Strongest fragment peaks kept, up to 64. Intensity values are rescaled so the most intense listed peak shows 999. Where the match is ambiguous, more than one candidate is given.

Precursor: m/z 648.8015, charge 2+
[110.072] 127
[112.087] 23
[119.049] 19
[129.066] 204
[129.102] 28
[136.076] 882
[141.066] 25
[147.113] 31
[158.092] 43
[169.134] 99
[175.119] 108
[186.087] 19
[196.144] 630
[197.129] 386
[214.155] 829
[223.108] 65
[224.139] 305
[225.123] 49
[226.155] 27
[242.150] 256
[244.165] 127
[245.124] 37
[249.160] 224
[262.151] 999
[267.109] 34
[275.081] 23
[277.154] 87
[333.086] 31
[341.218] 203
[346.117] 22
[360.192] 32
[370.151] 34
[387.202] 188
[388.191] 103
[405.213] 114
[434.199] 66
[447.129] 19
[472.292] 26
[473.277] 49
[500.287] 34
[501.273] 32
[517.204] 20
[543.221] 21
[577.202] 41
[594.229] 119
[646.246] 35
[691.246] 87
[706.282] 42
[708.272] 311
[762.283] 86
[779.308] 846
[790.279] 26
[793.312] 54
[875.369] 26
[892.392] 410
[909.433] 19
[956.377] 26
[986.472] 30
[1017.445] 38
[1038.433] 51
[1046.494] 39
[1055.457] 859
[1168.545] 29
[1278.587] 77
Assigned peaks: 112.087 -> imm(R-NH3) | 136.076 -> imm(Y) | 158.092 -> y1-NH3 | 175.119 -> y1 | 186.087 -> int. AN | 214.155 -> a2 | 224.139 -> b2-H2O | 225.123 -> b2-NH3 | 242.150 -> b2 | 245.124 -> y2-NH3 | 249.160 -> int. IY-CO | 262.151 -> y2 | 275.081 -> int. NC[Carbamidomethyl] | 277.154 -> int. IY | 333.086 -> int. C[Carbamidomethyl]GD | 346.117 -> int. ANC[Carbamidomethyl] | 387.202 -> b3-H2O | 405.213 -> b3 | 434.199 -> y4 | 447.129 -> int. NC[Carbamidomethyl]GD | 500.287 -> b4-H2O | 501.273 -> b4-NH3 | 577.202 -> y5-NH3 | 594.229 -> y5 | 691.246 -> y6-NH3 | 708.272 -> y6 | 762.283 -> y7-NH3 | 779.308 -> y7 | 875.369 -> y8-NH3 | 892.392 -> y8 | 1017.445 -> b9-H2O | 1038.433 -> y9-NH3 | 1055.457 -> y9 | 1168.545 -> y10
Candidate sequences:
1. QIYIANC[Carbamidomethyl]GDSR (0.99)
Theoretical neutral mass: 1295.5928 Da
Precursor error: -3.4 ppm
Explained intensity: 73%
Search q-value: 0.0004
Precursor neutral mass: 1295.588 Da
Order not shown by the fragments: G8-D9

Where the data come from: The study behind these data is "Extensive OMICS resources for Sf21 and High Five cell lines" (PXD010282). Species in the dataset: Spodoptera frugiperda and Trichoplusia ni. Enzyme used for proteolysis: trypsin. Charge deconvolution was applied to those fragments whose charge was readable.